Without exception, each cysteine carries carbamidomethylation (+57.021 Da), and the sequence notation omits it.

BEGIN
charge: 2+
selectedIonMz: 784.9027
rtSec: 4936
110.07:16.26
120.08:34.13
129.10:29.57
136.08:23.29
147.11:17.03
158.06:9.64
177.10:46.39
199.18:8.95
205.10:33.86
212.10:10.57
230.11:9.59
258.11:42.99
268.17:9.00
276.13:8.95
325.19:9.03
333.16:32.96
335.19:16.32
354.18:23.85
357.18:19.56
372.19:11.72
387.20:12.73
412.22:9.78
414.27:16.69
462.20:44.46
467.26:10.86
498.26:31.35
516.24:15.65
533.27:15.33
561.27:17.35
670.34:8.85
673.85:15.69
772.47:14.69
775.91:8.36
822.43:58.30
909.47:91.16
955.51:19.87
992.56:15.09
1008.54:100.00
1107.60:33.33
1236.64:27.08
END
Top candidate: GFQEVVSPNIYSTK
How sure: firm
Not ruled out: none
Mods: none
Elemental formula: C71H109N17O23
Cleavages seen: 9 of 13
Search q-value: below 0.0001
From protein: threonine--tRNA ligase (NEMVEDRAFT_v1g219591, A7SYN6)
Residues: 204-217
Order taken from the database: G1-F2, P8-I10, S12-T13
Assigned peaks: 120.08 -> imm(F), 129.10 -> y1-18, 136.08 -> imm(Y), 147.11 -> y1, 177.10 -> a2, 205.10 -> b2, 212.10 -> internal-PN, 230.11 -> internal-QE-28, 258.11 -> internal-QE, 276.13 -> internal-FQ, 325.19 -> internal-PNI, 333.16 -> b3, 335.19 -> y3, 357.18 -> internal-QEV, 412.22 -> internal-SPNI, 462.20 -> b4, 498.26 -> y4, 533.27 -> a5, 561.27 -> b5, 673.85 -> y12-18^2, 822.43 -> y7, 909.47 -> y8, 1008.54 -> y9, 1107.60 -> y10, 1236.64 -> y11

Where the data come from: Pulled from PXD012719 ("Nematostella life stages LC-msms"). organism=Nematostella vectensis. The sample was digested using trypsin. Measured on Q Exactive (HCD).